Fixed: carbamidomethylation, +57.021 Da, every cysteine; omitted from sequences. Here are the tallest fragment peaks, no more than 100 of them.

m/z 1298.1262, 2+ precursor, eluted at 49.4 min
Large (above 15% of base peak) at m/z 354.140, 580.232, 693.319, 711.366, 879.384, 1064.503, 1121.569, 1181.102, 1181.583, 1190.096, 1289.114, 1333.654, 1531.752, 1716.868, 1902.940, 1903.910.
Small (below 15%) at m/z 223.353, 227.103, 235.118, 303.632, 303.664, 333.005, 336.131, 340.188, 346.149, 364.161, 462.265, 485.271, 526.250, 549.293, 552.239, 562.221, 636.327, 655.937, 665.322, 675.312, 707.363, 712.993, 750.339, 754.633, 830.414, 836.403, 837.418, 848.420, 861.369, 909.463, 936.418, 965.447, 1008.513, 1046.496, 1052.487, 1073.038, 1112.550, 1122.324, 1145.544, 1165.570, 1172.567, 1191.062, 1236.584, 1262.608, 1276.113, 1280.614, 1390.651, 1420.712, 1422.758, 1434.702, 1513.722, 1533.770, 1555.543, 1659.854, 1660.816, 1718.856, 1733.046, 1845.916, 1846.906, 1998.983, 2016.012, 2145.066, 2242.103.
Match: TDHPEIGEGKPTPALSEEASSSSIR
Est. probability: 0.99
Theoretical neutral mass: 2594.2460 Da | Error: -3.1 ppm | Protein match: MICOS complex subunit MIC60 (IMMT, Q16891) | Location: 171-195 | Organism: Homo sapiens | Measured neutral mass: 2594.238 Da
Fragment assignments:
* 1531.752 = y15
* 1121.569 = y22^2
* 1190.096 = y23^2
* 1333.654 = y13
* 1064.503 = b10
* 1902.940 = y19
* 580.232 = b5
* 1181.583 = y23-NH3^2
* 354.140 = b3
* 693.319 = b6
* 1716.868 = y17
* 1289.114 = parent-H2O^2
* 1181.102 = y23-H2O^2
* 879.384 = b8
* 1052.487 = y10
* 665.322 = a6
* 707.363 = y7
* 2016.012 = y20
* 2242.103 = y22
* 836.403 = y8
* 235.118 = HP internal
* 1513.722 = y15-H2O
* 1659.854 = y16
* 227.103 = PE internal
* 1165.570 = y11
* 526.250 = PEIGE internal
* 1073.038 = y21^2
* 1046.496 = b10-H2O
* 1846.906 = y18 M+1
* 346.149 = HPE-H2O internal
* 340.188 = PEI internal
* 750.339 = b7
* 1112.550 = y22-H2O^2
* 549.293 = y5
* 336.131 = b3-H2O
* 1434.702 = y14
* 636.327 = y6
* 936.418 = b9
* 562.221 = b5-H2O
* 1262.608 = b12
* 2145.066 = y21
* 675.312 = b6-H2O
* 1236.584 = y12
* 1845.916 = y18
* 965.447 = y9
* 1998.983 = y20-NH3
* 364.161 = HPE internal
* 552.239 = a5
* 1145.544 = b23-H2O^2
* 1008.513 = y20^2
* 462.265 = y4
* 861.369 = b8-H2O

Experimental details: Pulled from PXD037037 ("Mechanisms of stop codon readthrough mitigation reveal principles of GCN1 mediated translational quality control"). Organisms in this study: Caenorhabditis elegans and Homo sapiens. Protease used: trypsin. For these measurements the instrument was Q Exactive HF and fragmentation was done by HCD.